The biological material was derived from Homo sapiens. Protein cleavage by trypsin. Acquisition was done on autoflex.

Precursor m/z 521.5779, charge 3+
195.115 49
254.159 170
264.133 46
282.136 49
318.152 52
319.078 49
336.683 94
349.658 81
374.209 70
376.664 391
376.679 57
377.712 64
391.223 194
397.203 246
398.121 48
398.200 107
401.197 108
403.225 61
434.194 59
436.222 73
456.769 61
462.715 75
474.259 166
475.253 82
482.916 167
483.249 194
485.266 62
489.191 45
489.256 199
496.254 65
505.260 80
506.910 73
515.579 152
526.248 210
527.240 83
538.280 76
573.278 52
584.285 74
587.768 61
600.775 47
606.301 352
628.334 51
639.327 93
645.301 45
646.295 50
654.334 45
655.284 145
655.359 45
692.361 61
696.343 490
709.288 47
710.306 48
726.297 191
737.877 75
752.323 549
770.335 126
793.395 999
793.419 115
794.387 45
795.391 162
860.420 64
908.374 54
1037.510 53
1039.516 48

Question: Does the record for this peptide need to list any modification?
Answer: Yes, the peptide bears phosphorylation on T4.

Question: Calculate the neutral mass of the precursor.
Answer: 1561.712 Da, i.e. (m/z − 1.00728) × 3.

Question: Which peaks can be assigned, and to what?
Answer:
mz,ion
526.248,y4
639.327,y5
696.343,y6
793.395,y7
397.203,y7(2+)
496.254,y9(2+)
655.284,y11(2+)
254.159,b2
391.223,b3
770.335,b6
434.194,b7(2+)
462.715,b8(2+)
1037.510,b9
600.775,b10(2+)
606.301,y11-H3PO4(2+)
646.295,y11-H2O(2+)
474.259,b4-H3PO4
752.323,b6-H2O
336.683,b6-H3PO4(2+)
376.664,b6-H2O(2+)
515.579,precursor-H2O(3+)
319.078,int. HT[+79.9663]

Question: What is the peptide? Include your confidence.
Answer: RPHT[+79.9663]PTPGIYMGR
Confidence: 99%
Alternative assignments: none found

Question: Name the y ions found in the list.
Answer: y4, y5, y6, y7, y9 and y11.